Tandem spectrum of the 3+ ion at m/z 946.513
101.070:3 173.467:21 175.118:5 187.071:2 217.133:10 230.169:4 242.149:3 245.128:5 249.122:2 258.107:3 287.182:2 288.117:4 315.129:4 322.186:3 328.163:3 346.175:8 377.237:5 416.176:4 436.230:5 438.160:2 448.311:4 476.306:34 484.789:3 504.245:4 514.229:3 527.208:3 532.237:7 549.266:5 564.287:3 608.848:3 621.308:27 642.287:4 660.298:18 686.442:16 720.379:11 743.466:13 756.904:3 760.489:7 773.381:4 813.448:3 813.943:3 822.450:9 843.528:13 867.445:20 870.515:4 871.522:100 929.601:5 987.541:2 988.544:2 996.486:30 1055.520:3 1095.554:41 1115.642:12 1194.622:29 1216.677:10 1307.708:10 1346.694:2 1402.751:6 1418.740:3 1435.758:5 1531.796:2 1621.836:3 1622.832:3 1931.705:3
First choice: (tmt)-FVPLGQPFTGEQLVVEFVGQNFR, probability 99%
Calculated monoisotopic mass: 2836.5115 Da
Bond coverage: 19 of 22
Organism: Chaetomium thermophilum
What each peak is: 175.118 y1, 322.186 y2, 436.230 y3, 564.287 y4, 621.308 y5, 720.379 y6, 867.445 y7, 996.486 y8, 1095.554 y9, 1194.622 y10, 1307.708 y11, 1435.758 y12, 1621.836 y14, 377.237 b1, 476.306 b2, 686.442 b4, 743.466 b5, 871.522 b6, 1115.642 b8, 1402.751 b11, 1418.740 y12-NH3, 448.311 a2, 843.528 a6, 187.071 int(GE), 217.133 int(PF-CO), 242.149 int(QL), 245.128 int(PF), 249.122 int(FT), 258.107 int(EQ), 288.117 int(TGE), 315.129 int(GEQ), 328.163 int(PFT-H2O), 346.175 int(PFT), 416.176 int(TGEQ), 532.237 int(PFTGE), 660.298 int(PFTGEQ), 101.070 Imm-Q, 230.169 tag ion, 1622.832 y14 iso1

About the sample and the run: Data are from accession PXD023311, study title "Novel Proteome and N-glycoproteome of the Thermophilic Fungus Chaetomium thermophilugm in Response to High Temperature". The biological material was derived from Thermochaetoides thermophila. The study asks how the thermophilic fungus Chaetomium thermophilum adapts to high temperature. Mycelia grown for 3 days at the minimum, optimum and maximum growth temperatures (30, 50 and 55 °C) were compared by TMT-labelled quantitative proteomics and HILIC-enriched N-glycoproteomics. Proteins were digested with trypsin. Setup: Q Exactive Plus, HCD.